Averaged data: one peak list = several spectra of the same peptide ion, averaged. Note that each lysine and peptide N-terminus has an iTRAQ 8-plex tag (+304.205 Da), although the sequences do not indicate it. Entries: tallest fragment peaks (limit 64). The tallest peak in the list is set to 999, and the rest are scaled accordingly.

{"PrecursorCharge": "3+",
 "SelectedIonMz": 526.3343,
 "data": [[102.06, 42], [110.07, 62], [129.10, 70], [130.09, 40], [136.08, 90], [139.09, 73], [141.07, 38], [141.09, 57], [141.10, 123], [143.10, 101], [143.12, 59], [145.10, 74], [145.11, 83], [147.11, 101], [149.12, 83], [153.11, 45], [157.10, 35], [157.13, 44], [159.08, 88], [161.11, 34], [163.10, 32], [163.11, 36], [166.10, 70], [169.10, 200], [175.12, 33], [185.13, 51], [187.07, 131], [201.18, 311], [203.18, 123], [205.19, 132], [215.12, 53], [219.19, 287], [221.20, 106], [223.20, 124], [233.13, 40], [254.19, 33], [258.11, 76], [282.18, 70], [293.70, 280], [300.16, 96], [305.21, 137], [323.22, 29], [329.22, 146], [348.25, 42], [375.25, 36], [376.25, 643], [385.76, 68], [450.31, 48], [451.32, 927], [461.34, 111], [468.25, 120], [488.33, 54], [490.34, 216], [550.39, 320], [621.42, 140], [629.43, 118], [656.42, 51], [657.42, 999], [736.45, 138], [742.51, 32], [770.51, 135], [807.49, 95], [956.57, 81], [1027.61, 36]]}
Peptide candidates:
1. ALPAIADAVK: 0.99
Mods: only the fixed ones | Calculated mass: 1575.9810 Da | Intensity explained: 59% | Cleavages seen: 7 of 9 | Source protein: L-lactate dehydrogenase (lldD, P33232) | Species: Escherichia coli | Order taken from the database: L2-A4
Peaks accounted for:
b(4)+ 657.42
y(1)+ 451.32
b(1)+ 376.25
y(2)+ 550.39
internal PA 169.10
y(3)+ 621.42
y(4)+ 736.45
cleaved tag 305.21
b(5)+ 770.51
internal AD 187.07
internal PA-CO 141.10
internal PAIAD 468.25
a(4)+ 629.43
a(2)+ 461.34
internal IAD 300.16
y(5)+ 807.49
internal AD-CO 159.08
b(7)+ 956.57
internal ADA 258.11
internal LPA 282.18
internal AI 185.13
internal AI-CO 157.13
a(1)+ 348.25
b(8)+ 1027.61
a(5)+ 742.51

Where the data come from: Material from Escherichia coli was analysed. Fragmentation = HCD.